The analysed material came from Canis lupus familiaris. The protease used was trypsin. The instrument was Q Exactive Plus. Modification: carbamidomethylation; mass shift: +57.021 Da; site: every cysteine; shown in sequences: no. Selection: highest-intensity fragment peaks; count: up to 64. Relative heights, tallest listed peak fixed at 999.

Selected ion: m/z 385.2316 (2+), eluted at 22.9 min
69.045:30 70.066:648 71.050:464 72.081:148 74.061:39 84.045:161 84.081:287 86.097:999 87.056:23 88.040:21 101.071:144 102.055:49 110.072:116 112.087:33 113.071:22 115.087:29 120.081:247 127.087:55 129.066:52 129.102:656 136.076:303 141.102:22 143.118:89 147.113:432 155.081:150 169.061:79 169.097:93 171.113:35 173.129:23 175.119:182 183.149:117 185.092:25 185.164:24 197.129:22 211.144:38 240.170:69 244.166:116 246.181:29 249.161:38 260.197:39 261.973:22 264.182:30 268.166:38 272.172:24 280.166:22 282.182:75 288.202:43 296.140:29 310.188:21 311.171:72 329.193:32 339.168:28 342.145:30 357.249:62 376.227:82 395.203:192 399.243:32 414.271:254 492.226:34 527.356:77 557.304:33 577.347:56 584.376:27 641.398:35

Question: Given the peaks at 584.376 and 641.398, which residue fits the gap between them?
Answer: The gap amounts to 57.022; the matching residue is glycine (G) at residue mass 57.021.

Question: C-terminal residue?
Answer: K, lysine.

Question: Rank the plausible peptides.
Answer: QGGLGPIK
P(correct): 0.99

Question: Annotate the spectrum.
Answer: 147.113 y1; 260.197 y2; 357.249 y3; 414.271 y4; 527.356 y5; 264.182 y5(2+); 584.376 y6; 641.398 y7; 129.102 y1-H2O; 169.061 b2-NH3; 339.168 b4-NH3; 395.203 b5-H2O; 101.071 a1; 376.227 p-H2O(2+); 127.087 internal GP-CO; 143.118 internal GL-CO; 155.081 internal GP; 171.113 internal GL; 183.149 internal PI-CO; 211.144 internal PI; 268.166 internal LGP; 70.066 P immonium; 84.045 Q-NH3 immonium; 84.081 K-NH3 immonium; 86.097 L/I immonium

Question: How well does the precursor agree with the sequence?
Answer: Theoretical m/z 385.2320; mass error -1.0 ppm.

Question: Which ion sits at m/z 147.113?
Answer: The ion at m/z 147.113 is y1, corresponding to the last residue (K), charge 1+.